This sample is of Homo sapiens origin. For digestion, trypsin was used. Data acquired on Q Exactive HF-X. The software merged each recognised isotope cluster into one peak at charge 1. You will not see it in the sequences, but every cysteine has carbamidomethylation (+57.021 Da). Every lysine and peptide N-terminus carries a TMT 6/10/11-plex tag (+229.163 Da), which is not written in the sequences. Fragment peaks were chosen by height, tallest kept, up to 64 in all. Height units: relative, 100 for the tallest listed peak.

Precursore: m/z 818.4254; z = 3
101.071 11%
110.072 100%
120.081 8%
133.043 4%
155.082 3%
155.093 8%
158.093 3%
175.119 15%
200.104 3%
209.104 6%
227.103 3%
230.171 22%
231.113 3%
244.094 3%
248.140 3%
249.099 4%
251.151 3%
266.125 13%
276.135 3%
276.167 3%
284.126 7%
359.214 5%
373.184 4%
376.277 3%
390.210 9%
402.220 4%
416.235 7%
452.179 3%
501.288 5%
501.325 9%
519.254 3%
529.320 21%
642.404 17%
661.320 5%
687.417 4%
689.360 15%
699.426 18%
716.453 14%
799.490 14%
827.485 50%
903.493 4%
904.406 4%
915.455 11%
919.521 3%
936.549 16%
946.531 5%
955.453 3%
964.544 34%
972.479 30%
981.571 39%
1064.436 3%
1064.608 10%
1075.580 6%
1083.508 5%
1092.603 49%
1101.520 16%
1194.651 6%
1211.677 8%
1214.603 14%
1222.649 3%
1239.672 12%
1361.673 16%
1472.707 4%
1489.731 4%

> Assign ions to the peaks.
* 101.071 = imm Q
* 110.072 = imm H
* 120.081 = imm F
* 155.082 = internal-GP
* 158.093 = y1-NH3
* 175.119 = y1
* 227.103 = internal-PE
* 230.171 = tag ion
* 244.094 = internal-EN
* 248.140 = internal-QF-CO
* 266.125 = internal-QH
* 276.135 = internal-QF
* 276.167 = y2
* 284.126 = internal-EGP
* 359.214 = b1
* 373.184 = y3-NH3
* 390.210 = y3
* 416.235 = b2
* 501.325 = a3
* 519.254 = y4
* 529.320 = b3
* 642.404 = b4
* 689.360 = y6
* 699.426 = b5
* 799.490 = a6
* 827.485 = b6
* 915.455 = y8
* 936.549 = a7
* 946.531 = b7-H2O
* 955.453 = y9-NH3
* 964.544 = b7
* 972.479 = y9
* 1064.608 = a8
* 1075.580 = b8-NH3
* 1083.508 = y10-H2O
* 1092.603 = b8
* 1101.520 = y10
* 1211.677 = a9
* 1214.603 = y11
* 1222.649 = b9-NH3
* 1239.672 = b9
* 1361.673 = y12
* 1472.707 = y13-NH3
* 1489.731 = y13

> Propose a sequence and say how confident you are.
EGILGQHQFLEGPEGIENTR
Match probability: 0.99
Also possible: none

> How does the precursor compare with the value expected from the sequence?
The m/z should be 818.4256 in theory, so the error is -0.2 ppm.

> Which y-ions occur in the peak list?
y1, y2, y3, y4, y6, y8, y9, y10, y11, y12 and y13.